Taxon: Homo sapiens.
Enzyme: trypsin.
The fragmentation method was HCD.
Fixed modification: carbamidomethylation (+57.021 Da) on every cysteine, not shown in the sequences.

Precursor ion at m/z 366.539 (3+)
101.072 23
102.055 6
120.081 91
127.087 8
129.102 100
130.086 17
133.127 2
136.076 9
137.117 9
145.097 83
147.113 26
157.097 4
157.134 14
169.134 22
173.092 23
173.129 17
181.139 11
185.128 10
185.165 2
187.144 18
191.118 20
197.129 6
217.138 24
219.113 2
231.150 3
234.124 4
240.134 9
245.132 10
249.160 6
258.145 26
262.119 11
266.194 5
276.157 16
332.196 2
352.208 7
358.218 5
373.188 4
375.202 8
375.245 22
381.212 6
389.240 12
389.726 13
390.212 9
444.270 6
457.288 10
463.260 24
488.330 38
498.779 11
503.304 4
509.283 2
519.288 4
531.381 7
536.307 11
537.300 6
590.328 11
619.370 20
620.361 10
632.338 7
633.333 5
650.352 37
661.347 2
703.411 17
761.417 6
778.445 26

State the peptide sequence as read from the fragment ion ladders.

With a charge of 3+, the precursor at m/z 366.539 amounts to 1096.595 Da as a neutral molecule.

Take water plus a proton (19.018) as the start and read the y series from the C-terminus:
y1 147.113: +128.095 = K
y2 276.157: +129.044 = E
y3 389.240: +113.083 = L/I
y4 536.307: +147.067 = F
y5 650.352: +114.045 = N
y6 778.445: +128.093 = K
Whole peptide (MH+) minus the last y ion: 319.16 = maybe R + Y; order not shown

Sequence with mass gaps: <gap 319.16>KNFLEK. Mass does not tell L from I, so L stands for either.

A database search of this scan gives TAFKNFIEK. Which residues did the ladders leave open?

319.16 Da is TAF, whose residues add up to 319.153.
Its calculated mass is 1096.592 Da, and the precursor gives 1096.595.

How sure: confident
Explained peaks: imm(E) = 102.055, imm(F) = 120.081, y1-H2O = 129.102, y1-NH3 = 130.086, a2 = 145.097, y1 = 147.113, b2 = 173.092, AF-CO internal = 191.118, AF internal = 219.113, NF-CO internal = 234.124, y2-H2O = 258.145, NF internal = 262.119, y2 = 276.157, NFI internal = 375.202, y6-NH3²⁺ = 381.212, y3 = 389.240, y6²⁺ = 389.726, FKN internal = 390.212, y7²⁺ = 463.260, y8²⁺ = 498.779, y4 = 536.307, y5-H2O = 632.338, y5 = 650.352, y6-NH3 = 761.417, y6 = 778.445